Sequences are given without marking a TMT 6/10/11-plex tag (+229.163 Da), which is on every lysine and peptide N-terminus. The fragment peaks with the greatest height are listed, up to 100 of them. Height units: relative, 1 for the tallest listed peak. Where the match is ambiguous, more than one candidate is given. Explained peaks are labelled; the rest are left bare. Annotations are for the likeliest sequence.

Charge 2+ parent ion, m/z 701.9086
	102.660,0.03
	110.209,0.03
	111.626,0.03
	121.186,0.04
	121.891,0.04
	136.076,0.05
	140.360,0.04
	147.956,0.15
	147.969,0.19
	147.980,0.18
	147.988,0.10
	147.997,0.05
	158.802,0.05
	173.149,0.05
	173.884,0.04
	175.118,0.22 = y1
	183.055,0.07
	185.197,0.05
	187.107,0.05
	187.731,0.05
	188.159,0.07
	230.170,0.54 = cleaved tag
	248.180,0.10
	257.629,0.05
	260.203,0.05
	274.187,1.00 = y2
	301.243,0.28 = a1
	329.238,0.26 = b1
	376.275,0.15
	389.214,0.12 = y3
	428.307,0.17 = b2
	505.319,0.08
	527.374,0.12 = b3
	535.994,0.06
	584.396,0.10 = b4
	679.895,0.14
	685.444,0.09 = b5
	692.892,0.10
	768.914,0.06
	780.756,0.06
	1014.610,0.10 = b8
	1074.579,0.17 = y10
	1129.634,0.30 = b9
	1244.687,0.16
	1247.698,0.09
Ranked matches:
1. VVVGTITDDVR: 99%
Molecular formula: C58[13C]4H108N15[15N]O20 | Precursor mass error: -0.3 ppm | Precursor neutral mass: 1401.803 Da | Termini: one end was not made by the enzyme | Residues the ladder does not order: I6-D8

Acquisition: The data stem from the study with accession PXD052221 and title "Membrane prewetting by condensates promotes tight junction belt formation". Sampled organism(s): Canis lupus familiaris. Sample details: strain: MDCK-II. The enzyme used for digestion was trypsin. Instrument | Orbitrap Fusion Lumos.